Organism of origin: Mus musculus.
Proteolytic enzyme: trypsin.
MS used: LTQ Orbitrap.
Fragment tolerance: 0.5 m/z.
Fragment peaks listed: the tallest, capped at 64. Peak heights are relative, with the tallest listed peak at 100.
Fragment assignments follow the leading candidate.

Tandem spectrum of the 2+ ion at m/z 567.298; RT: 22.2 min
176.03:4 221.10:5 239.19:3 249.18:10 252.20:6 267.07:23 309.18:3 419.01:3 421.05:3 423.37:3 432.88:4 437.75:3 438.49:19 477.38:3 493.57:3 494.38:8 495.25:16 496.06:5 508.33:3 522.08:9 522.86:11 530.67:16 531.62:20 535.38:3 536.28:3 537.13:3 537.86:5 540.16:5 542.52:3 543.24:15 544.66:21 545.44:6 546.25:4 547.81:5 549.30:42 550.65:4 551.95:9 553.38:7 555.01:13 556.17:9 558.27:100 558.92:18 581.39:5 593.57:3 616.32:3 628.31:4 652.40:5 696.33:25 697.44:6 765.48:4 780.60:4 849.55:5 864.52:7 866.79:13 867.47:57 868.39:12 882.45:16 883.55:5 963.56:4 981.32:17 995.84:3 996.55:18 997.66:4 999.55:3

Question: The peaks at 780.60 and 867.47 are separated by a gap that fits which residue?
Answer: The gap is 86.87, which matches serine (S), residue mass 87.03.

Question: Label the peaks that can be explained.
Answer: 558.27 parent-H2O²⁺; 867.47 y8; 696.33 b6; 267.07 b2; 438.49 y4; 996.55 y9; 882.45 b8; 868.39 y8 M+1; 249.18 b2-H2O; 553.38 y5; 252.20 y2; 697.44 b6 M+1; 849.55 y8-H2O; 581.39 b5; 652.40 y6; 883.55 b8 M+1; 997.66 y9 M+1; 963.56 b9-H2O; 780.60 y7; 535.38 y5-H2O; 239.19 a2

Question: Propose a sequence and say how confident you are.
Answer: HESQVDSVVK(+6), 99%

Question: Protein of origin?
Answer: Receptor expression-enhancing protein 5 (Reep5, Q60870), residues 144 to 153.

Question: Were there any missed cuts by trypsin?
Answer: No.